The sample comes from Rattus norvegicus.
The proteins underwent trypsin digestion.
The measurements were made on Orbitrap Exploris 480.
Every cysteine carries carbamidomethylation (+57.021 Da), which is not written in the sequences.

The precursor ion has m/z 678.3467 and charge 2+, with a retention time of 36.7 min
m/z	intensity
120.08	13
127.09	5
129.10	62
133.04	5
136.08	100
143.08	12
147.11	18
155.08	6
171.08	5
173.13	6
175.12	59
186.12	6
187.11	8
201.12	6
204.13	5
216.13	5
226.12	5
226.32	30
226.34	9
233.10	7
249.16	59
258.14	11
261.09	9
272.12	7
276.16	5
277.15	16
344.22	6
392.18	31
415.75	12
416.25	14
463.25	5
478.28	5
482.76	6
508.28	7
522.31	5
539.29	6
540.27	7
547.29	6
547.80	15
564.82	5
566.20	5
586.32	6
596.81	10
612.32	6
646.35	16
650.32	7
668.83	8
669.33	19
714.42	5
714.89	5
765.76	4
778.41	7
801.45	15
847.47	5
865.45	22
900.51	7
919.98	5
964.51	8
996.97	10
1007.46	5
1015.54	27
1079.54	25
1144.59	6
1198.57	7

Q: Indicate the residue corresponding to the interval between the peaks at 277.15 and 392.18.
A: The two peaks differ by 115.03; this matches aspartate (D), residue mass 115.03.

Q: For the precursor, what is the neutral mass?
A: The m/z less the proton mass (1.00728), all multiplied by 2, is 1354.679 Da.

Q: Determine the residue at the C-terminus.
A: Lysine, symbol K.

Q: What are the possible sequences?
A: YLDVSKNM[Oxidation]LEK
Match confidence: firm, 99%

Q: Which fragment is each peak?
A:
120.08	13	unknown
127.09	5	unknown
129.10	62	y1-H2O
133.04	5	unknown
136.08	100	immonium Y
143.08	12	unknown
147.11	18	y1
155.08	6	unknown
171.08	5	unknown
173.13	6	unknown
175.12	59	unknown
186.12	6	unknown
187.11	8	unknown
201.12	6	unknown
204.13	5	unknown
216.13	5	unknown
226.12	5	unknown
226.32	30	unknown
226.34	9	unknown
233.10	7	unknown
249.16	59	a2
258.14	11	y2-H2O
261.09	9	unknown
272.12	7	unknown
276.16	5	y2
277.15	16	b2
344.22	6	unknown
392.18	31	b3
415.75	12	unknown
416.25	14	unknown
463.25	5	unknown
478.28	5	unknown
482.76	6	y8++
508.28	7	y9-CH4SO++
522.31	5	unknown
539.29	6	unknown
540.27	7	y9++
547.29	6	unknown
547.80	15	unknown
564.82	5	y10-CH4SO++
566.20	5	unknown
586.32	6	y5-CH4SO
596.81	10	y10++
612.32	6	unknown
646.35	16	parent-CH4SO++
650.32	7	y5
668.83	8	unknown
669.33	19	unknown
714.42	5	y6-CH4SO
714.89	5	unknown
765.76	4	unknown
778.41	7	y6
801.45	15	y7-CH4SO
847.47	5	unknown
865.45	22	y7
900.51	7	y8-CH4SO
919.98	5	unknown
964.51	8	y8
996.97	10	unknown
1007.46	5	unknown
1015.54	27	y9-CH4SO
1079.54	25	y9
1144.59	6	unknown
1198.57	7	unknown